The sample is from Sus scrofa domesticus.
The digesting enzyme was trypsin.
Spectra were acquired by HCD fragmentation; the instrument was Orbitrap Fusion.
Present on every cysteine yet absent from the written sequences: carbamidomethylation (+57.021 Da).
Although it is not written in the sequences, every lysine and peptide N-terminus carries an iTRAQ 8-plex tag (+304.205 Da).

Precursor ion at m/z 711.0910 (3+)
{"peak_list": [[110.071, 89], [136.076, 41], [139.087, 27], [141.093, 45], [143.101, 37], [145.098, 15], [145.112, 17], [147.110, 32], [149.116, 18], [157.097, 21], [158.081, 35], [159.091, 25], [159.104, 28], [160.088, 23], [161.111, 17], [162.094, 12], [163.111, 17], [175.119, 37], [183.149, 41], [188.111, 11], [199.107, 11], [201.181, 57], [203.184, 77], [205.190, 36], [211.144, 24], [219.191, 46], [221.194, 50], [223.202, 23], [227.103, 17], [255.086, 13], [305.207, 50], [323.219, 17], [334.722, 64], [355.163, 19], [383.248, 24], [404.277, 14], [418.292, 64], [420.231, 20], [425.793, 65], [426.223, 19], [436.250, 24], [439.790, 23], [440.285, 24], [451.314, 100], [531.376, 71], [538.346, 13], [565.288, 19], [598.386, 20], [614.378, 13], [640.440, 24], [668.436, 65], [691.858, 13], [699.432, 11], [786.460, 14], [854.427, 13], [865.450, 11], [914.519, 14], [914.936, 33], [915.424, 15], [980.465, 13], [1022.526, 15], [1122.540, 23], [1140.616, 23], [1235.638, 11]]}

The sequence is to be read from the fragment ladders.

The 3+ precursor at m/z 711.0910 corresponds to a neutral mass of 2130.251 Da.

y ions in order from the C-terminus, measured from water plus a proton (19.018):
y1 451.314: +432.296 = K(+304.21)
y2 598.386: +147.072 = F
y3 699.432: +101.046 = T
y4 786.460: +87.028 = S
y5 914.519: +128.059 = Q
y7 1140.616: +226.097 = perhaps E + P (order unknown)
Whole peptide (MH+) minus the last y ion: 990.64 = an unassigned stretch

Stepping through the b ions from the N-terminus, beginning from a proton (1.007):
b1 418.292: +417.285 = L/I with the terminal +304.21
b2 531.376: +113.084 = L/I
b3 668.436: +137.060 = H

From b 668.436, y 1140.616 and the neutral mass: 323.21 = an unassigned stretch

Result: LLH{323.21}{226.097}QSTFK, incomplete where a mass is shown. Leu and Ile weigh the same, so both are written L.

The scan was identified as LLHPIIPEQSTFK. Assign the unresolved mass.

PII weighs 323.221, for the gap of 323.21.
PE weighs 226.095, for the gap of 226.097.
Total: 2130.266 Da calculated, 2130.251 Da from the precursor.

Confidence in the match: confident, 99%
Fragment matches:
mz,ion
451.314,y1
598.386,y2
699.432,y3
786.460,y4
914.519,y5
1140.616,y7
418.292,b1
531.376,b2
668.436,b3
334.722,b3++
383.248,b4++
439.790,b5++
640.440,a3
110.071,imm(H)